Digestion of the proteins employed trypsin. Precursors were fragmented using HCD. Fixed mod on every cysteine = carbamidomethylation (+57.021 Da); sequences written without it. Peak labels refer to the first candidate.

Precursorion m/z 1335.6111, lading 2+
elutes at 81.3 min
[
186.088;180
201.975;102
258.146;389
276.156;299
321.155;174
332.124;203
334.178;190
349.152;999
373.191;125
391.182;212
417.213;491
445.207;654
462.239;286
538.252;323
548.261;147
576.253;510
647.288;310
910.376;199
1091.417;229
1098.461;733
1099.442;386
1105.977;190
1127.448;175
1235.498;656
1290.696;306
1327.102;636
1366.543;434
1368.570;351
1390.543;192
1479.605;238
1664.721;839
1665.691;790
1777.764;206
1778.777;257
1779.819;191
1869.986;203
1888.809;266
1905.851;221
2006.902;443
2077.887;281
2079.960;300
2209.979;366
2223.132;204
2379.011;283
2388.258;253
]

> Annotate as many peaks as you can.
b(2) 186.088, y(2)-H2O 258.146, y(2) 276.156, a(3) 321.155, b(3)-NH3 332.124, internal GYI 334.178, b(3) 349.152, internal QIM 373.191, y(3) 391.182, b(4)-NH3 445.207, b(4) 462.239, y(4) 538.252, b(5)-NH3 576.253, b(6)-NH3 647.288, y(7) 910.376, y(9) 1098.461, y(10) 1235.498, precursor-NH3 2+ 1327.102, y(11) 1366.543, y(12) 1479.605, y(14) 1664.721, y(15) 1777.764, y(15) iso1 1778.777, y(16)-NH3 1888.809, y(16) 1905.851, y(17) 2006.902

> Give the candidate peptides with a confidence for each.
QGYIMATQIGQIMHGMEQDFDEK (confidence 99%)

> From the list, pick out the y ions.
y2, y3, y4, y7, y9, y10, y11, y12, y14, y15, y16 and y17.

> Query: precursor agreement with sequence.
Since the calculated m/z is 1335.6035, the error works out to +5.7 ppm.